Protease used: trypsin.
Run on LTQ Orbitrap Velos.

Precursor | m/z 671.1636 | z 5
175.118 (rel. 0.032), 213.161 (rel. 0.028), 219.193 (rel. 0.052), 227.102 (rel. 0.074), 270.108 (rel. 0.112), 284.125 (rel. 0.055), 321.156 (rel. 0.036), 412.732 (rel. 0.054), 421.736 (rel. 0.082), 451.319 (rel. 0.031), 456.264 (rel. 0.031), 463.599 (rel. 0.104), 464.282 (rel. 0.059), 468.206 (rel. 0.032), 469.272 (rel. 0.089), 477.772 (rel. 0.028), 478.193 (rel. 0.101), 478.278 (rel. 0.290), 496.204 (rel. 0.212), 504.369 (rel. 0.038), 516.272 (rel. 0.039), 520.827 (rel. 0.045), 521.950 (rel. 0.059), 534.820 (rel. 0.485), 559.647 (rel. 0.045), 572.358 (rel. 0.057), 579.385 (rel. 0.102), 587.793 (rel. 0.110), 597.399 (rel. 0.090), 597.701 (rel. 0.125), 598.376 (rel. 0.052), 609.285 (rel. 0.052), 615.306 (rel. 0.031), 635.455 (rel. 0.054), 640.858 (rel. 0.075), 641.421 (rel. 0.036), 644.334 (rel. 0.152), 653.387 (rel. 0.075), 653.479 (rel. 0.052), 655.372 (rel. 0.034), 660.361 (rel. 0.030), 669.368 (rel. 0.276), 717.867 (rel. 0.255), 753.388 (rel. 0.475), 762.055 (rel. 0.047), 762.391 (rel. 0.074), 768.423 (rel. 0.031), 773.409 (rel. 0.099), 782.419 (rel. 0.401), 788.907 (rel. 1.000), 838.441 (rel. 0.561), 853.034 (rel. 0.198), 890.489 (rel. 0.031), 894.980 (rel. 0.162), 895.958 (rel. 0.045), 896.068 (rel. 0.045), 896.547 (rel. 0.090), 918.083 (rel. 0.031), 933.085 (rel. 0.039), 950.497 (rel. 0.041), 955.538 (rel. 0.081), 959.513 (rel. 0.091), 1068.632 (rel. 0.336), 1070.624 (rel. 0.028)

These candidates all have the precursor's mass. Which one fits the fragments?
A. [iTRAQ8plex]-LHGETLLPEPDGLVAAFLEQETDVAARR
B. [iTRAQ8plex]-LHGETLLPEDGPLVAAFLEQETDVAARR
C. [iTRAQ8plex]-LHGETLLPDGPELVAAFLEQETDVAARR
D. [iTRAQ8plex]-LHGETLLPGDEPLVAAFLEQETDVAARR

The answer is C.

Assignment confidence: firm, 99%
Matched peaks: y14++ at 788.91, y15++ at 838.44, b7++ at 534.82, y13++ at 753.39, b12++ at 782.42, b7 at 1068.63, b6++ at 478.28, b10++ at 669.37, y12++ at 717.87, internal PDGPE at 496.20, y16++ at 894.98, y11++ at 644.33, internal PDG at 270.11, y10++ at 587.79, b12-H2O++ at 773.41, y17++ at 959.51, b6-H2O++ at 469.27, b5++ at 421.74, b6 at 955.54, b9++ at 640.86, y21+++ iso1 at 762.39, internal PE at 227.10, y5 at 572.36, internal GPE at 284.13, b5-H2O++ at 412.73, internal PDGPEL at 609.29, y21+++ at 762.06, y17-H2O++ at 950.50, y1 at 175.12, y4-NH3 at 456.26, b10-H2O++ at 660.36, internal LV at 213.16